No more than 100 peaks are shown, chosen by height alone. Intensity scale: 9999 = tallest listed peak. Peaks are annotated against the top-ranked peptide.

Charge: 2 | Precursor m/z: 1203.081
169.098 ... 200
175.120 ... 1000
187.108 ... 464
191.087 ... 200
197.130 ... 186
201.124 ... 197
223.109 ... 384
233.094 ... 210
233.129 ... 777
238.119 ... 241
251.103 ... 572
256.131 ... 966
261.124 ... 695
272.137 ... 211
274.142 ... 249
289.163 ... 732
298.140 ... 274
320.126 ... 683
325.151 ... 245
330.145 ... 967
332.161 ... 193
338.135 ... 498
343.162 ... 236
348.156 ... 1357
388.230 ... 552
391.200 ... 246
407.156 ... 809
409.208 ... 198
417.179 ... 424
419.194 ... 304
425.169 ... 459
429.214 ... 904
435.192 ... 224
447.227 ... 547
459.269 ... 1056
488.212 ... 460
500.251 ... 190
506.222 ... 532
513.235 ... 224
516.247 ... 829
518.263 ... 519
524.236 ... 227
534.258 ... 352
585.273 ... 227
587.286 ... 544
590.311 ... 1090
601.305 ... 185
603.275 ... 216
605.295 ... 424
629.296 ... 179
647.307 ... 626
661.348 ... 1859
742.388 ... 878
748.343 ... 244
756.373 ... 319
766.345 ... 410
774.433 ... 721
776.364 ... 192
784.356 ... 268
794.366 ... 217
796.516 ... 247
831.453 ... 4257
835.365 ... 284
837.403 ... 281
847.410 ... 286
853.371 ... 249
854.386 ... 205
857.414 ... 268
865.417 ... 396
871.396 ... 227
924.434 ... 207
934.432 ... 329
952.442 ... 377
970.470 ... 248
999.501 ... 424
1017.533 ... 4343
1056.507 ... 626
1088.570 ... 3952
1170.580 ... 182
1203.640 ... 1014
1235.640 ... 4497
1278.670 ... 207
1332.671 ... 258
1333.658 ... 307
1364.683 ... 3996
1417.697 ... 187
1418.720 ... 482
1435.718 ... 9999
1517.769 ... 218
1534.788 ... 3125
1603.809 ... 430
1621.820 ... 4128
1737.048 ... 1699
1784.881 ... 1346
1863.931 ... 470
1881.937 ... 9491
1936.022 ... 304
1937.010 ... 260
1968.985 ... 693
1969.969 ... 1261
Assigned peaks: y1 (175.120), y2 (289.163), y3 (388.230), y4 (459.269), y5 (590.311), y6 (661.348), y7 (774.433), y8 (831.453), y9 (1017.533), y10 (1088.570), y11 (1235.640), y12 (1364.683), y13 (1435.718), y14 (1534.788), y15 (1621.820), y16 (1784.881), y17 (1881.937), y18 (1968.985), b2 (187.108), b3 (274.142), b5 (524.236), b7 (784.356), y2-NH3 (272.137), y13-H2O (1417.697), y14-NH3 (1517.769), y15-H2O (1603.809), y17-H2O (1863.931), b2-H2O (169.098), b3-H2O (256.131), b4-H2O (419.194), b5-H2O (506.222), b6-H2O (603.275), b7-H2O (766.345), b8-H2O (853.371), b9-H2O (952.442), int. SY-CO (223.109), int. SY-H2O (233.094), int. PY-CO (233.129), int. SY (251.103), int. PY (261.124), int. SSY-H2O (320.126), int. YSP-H2O (330.145), int. SSY (338.135), int. YSP (348.156), int. SSYS (425.169), int. SYSP (435.192), int. PYSV (447.227), int. PYSVA (518.263), int. PYSVAE (647.307)
Shortlist:
1) VSSYSPYSVAEFAWGLAMAVNR (high)
Modifications: none; Calculated monoisotopic mass: 2404.1522 Da; Share of listed intensity explained: 78%; From protein: D-lactate dehydrogenase (ldhA, A0ABY3Z962); Location: 96-117; Taxon: Streptomyces rimosus; Neutral mass: 2404.147 Da

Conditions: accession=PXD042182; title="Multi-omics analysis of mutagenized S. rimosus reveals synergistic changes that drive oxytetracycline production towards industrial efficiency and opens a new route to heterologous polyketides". The sample material stems from Streptomyces rimosus subsp. rimosus. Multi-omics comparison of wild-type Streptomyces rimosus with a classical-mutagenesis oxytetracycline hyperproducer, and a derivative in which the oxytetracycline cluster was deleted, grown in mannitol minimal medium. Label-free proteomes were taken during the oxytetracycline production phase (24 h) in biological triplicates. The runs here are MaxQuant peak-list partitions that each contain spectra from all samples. The digesting enzyme was trypsin. The experiment used Q Exactive HF as its mass spectrometer. Note that fragments of known charge are reported as if singly charged.